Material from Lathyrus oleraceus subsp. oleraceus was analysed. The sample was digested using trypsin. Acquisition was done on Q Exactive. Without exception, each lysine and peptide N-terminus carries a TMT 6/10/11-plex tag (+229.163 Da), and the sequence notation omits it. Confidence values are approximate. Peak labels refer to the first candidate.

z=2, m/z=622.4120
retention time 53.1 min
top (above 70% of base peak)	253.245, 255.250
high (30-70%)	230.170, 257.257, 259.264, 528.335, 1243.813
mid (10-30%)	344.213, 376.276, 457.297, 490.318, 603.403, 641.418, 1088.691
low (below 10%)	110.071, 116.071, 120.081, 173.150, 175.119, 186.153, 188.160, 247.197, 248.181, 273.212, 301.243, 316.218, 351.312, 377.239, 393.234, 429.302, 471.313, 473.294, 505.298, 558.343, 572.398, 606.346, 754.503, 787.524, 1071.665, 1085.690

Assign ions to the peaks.
230.17 intact tag | 528.34 b3 | 1243.81 precursor | 344.21 b1 | 457.30 b2 | 376.28 y1 | 641.42 b4 | 603.40 y3 | 490.32 y2 | 429.30 a2 | 316.22 a1 | 754.50 b5 | 787.52 y5 | 473.29 y2-NH3

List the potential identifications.
NLAILNK - 99%

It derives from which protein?
Syntaxin-52 (KIW84_054867, A0A9D4WWJ5, Pisum sativum), residues 191 to 197.

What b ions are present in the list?
b1, b2, b3, b4 and b5.

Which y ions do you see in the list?
y1, y2, y3 and y5.

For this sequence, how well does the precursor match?
Theory gives m/z 622.4106; the error is then +2.3 ppm.